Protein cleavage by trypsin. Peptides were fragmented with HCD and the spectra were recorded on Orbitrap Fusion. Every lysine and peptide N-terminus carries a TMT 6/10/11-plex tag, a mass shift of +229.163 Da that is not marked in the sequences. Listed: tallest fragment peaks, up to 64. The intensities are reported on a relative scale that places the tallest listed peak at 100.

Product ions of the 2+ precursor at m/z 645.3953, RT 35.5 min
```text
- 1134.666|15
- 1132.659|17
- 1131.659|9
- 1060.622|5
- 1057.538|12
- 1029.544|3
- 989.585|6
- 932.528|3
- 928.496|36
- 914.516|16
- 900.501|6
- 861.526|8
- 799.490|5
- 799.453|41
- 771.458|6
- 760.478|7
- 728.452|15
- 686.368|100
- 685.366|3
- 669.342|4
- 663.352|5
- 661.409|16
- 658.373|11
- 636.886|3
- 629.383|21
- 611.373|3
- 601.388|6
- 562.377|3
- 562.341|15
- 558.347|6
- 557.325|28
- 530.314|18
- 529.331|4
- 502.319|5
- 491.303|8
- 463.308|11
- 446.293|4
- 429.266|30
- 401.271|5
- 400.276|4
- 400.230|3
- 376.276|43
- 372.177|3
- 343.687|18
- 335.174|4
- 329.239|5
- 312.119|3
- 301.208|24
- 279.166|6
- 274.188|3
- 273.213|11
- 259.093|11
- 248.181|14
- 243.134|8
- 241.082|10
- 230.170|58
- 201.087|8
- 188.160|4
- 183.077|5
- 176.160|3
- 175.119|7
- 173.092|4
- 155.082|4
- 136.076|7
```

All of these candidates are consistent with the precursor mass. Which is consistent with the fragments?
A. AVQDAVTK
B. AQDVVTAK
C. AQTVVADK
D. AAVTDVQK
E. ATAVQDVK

C, peptide AQTVVADK. Number of matched b and y ions: 5 for A, 6 for B, 14 for C, 4 for D and 4 for E.

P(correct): 0.99
Annotation: 230.170: whole tag, 376.276: y1+, 429.266: b2+, 301.208: b1+, 629.383: b4+, 530.314: b3+, 914.516: b7+, 661.409: y4+, 562.341: y3+, 728.452: b5+, 273.213: a1+, 491.303: y2+, 861.526: y6+, 760.478: y5+, 989.585: y7+, 601.388: a4+, 799.490: b6+, 502.319: a3+, 401.271: a2+, 611.373: b4-H2O+, 636.886: prec-NH3++